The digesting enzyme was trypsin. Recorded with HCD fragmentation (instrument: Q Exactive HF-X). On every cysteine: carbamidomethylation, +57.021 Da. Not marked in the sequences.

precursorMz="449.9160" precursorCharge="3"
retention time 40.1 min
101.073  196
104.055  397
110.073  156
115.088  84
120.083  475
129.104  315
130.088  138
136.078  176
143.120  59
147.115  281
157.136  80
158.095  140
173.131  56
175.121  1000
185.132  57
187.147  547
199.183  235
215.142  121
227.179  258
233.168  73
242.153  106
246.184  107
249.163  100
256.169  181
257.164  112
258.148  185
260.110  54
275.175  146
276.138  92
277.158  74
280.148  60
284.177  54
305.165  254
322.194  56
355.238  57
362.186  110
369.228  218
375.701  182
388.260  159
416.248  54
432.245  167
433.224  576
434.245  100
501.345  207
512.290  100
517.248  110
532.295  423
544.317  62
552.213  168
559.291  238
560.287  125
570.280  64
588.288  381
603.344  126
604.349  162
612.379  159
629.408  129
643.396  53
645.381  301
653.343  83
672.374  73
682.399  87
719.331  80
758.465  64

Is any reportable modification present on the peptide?
No modification to report.

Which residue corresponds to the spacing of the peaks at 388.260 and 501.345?
The observed gap, 113.085, agrees with the residue mass of leucine or isoleucine (L/I), 113.084.

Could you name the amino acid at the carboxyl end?
Lysine (K)

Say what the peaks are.
104.055 = imm(M), 588.288 = b6, 129.104 = y1-H2O, 147.115 = y1, 501.345 = y4, 101.073 = imm(Q), 258.148 = y2-NH3, 612.379 = y5-NH3, 388.260 = y3, 275.175 = y2, 130.088 = y1-NH3, 629.408 = y5, 257.164 = y2-H2O, 517.248 = b5, 719.331 = b7, 570.280 = b6-H2O, 355.238 = internal QLI, 416.248 = y7(2+), 260.110 = internal GAM

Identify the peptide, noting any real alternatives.
KMAEGAMQLIQK
Confidence: 0.99

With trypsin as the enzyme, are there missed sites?
After K1; 1 in total.

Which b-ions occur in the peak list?
b5, b6 and b7.